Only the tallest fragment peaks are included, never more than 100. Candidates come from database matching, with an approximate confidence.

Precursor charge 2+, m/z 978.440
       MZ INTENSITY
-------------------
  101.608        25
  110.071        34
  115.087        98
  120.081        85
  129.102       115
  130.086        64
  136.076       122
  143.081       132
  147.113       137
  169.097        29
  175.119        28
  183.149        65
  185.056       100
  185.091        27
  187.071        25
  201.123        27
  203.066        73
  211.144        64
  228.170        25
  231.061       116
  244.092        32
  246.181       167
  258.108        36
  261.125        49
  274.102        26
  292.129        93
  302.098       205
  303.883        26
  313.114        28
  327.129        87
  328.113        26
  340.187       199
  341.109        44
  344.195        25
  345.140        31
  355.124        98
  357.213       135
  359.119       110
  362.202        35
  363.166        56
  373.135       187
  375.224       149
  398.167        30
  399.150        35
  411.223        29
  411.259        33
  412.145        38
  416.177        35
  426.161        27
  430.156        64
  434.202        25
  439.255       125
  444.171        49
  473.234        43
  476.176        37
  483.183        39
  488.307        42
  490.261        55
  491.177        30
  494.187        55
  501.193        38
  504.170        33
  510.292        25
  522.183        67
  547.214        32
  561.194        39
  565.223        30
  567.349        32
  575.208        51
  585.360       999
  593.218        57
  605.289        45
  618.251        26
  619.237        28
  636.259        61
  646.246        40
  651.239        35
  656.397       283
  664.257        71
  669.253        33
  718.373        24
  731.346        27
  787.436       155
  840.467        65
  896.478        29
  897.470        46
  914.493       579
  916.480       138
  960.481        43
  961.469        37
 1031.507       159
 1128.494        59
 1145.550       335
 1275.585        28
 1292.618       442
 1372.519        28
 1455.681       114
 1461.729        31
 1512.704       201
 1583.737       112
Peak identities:
y1	147.113
y2	246.181
y3	375.224
y4	488.307
y5	585.360
y6	656.397
y7	787.436
y8	916.480
y9	1031.507
y10	1145.550
y11	1292.618
y12	1455.681
y13	1512.704
y14	1583.737
b2	143.081
b3	258.108
b4	373.135
b5	444.171
b6	501.193
b7	664.257
y1-H2O	129.102
y1-NH3	130.086
y2-H2O	228.170
y3-H2O	357.213
y5-H2O	567.349
y11-NH3	1275.585
b4-H2O	355.124
b5-H2O	426.161
b6-H2O	483.183
b7-H2O	646.246
a2	115.087
a4	345.140
a5	416.177
a7	636.259
AP internal	169.097
PI-CO internal	183.149
AN(deam) internal	187.071
N(deam)D-CO internal	203.066
PI internal	211.144
N(deam)D internal	231.061
DAG internal	244.092
AGY internal	292.129
AN(deam)D internal	302.098
PIE internal	340.187
NDE-H2O internal	341.109
NDE internal	359.119
APIE internal	411.223
PIEV internal	439.255
imm. F	120.081
imm. Y	136.076
Assignment: AAN(deam)DAGYFNDEMAPIEVK, probability 0.99
PTMs: deamidation on N3 | Share of listed intensity explained: 71% | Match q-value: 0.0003 | Protein: 3-ketoacyl-CoA thiolase, mitochondrial (ACAA2, P42765) | Species: Homo sapiens | Residues whose order the peaks leave open: none

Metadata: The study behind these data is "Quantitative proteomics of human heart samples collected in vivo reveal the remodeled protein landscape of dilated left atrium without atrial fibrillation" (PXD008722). The origin of the sample is Homo sapiens. Conditions of this sample: material: right atrium biopsy; clinical group: mitral valve regurgitation; fraction: 6. The protease here was trypsin. Measured on Q Exactive (HCD).